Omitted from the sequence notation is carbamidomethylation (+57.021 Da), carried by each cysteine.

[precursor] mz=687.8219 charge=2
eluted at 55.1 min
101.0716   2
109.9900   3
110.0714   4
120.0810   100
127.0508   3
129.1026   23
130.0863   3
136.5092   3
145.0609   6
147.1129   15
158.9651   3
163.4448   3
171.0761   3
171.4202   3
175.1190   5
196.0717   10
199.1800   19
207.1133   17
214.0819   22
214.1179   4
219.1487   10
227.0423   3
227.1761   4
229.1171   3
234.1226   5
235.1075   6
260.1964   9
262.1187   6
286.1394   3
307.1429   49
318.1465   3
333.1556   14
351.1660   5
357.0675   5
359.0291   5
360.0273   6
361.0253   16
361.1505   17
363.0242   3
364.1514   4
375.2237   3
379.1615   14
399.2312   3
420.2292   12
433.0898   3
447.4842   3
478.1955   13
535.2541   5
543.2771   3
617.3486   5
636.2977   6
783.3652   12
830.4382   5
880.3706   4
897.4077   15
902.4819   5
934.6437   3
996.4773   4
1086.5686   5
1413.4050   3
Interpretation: [Carbamyl]-TSFVNFTDICK
Probability: 99%
Next best: nothing close
Modified residues: carbamylation on the N-terminus
Calculated monoisotopic mass: 1373.6286 Da
Matched intensity: 66%
Protein: Eukaryotic translation initiation factor 2 subunit 2 (EIF2S2, P20042)
Protein's organism: Homo sapiens
Measured neutral mass: 1373.629 Da
Ion assignments: 147.1129 y_1 +K, 307.1429 y_2 +C, 420.2292 y_3 +I, 535.2541 y_4 +D, 636.2977 y_5 +T, 783.3652 y_6 +F, 897.4077 y_7 +N, 996.4773 y_8 +V, 145.0609 b_1 +[Carbamyl]-T, 379.1615 b_3 +SF, 129.1026 y_1-18, 130.0863 y_1-17, 880.3706 y_7-17, 214.0819 b_2-18, 361.1505 b_3-18, 351.1660 a_3, 207.1133 internal SF-28, 214.1179 internal VN, 229.1171 internal DI, 234.1226 internal NF-28, 235.1075 internal SF, 262.1187 internal NF, 364.1514 internal FTD, 478.1955 internal NFTD, 120.0810 immonium F

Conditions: The sample was obtained from Homo sapiens. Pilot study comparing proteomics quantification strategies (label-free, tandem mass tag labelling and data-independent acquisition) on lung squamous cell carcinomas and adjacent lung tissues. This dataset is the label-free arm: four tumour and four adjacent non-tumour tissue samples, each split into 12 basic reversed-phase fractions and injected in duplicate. Sample conditions: material: lung tissue; clinical group: lung squamous cell carcinoma tumor; method: label-free LC-MS/MS, Q Exactive, basic reversed-phase fractionation; fraction: bRPLC fraction 12. Enzyme: trypsin. The spectra were recorded with HCD fragmentation.